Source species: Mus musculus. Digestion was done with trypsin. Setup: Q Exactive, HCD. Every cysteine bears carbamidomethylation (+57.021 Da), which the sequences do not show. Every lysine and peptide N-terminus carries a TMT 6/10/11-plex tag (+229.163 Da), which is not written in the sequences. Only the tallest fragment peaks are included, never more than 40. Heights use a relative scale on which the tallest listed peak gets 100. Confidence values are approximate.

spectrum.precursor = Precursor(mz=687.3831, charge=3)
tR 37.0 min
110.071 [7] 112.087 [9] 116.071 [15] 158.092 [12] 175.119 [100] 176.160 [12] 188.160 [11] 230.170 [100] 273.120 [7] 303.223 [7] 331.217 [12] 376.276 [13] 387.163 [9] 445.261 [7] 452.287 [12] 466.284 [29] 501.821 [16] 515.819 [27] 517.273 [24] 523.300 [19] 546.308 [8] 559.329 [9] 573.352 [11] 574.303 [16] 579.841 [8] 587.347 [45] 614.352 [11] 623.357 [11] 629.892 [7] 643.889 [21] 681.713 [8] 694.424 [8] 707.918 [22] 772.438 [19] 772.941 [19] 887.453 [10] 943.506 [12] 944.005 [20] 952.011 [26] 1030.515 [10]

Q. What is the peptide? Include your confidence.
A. TNEKVE[+14.0157]LQELNDR (prob. 0.90)

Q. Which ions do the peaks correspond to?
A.
  112.087 imm R-NH3
  158.092 y1-NH3+
  175.119 y1+
  230.170 whole tag
  273.120 y2-NH3+
  303.223 a1+
  331.217 b1+
  387.163 y3-NH3+
  445.261 b2+
  466.284 b4++
  515.819 b5++
  517.273 y4+
  546.308 a3+
  574.303 b3+
  587.347 b6++
  643.889 b7++
  681.713 parent-NH3+++
  707.918 b8++
  772.438 b9++
  772.941 b9++ iso1
  887.453 y7+
  1030.515 y8+

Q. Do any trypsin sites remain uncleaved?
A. The count is 1, after K4.

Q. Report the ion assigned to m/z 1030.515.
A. The peak at m/z 1030.515 is the ion y8+, which here means the last 8 residues (ELQELNDR), charge 1+.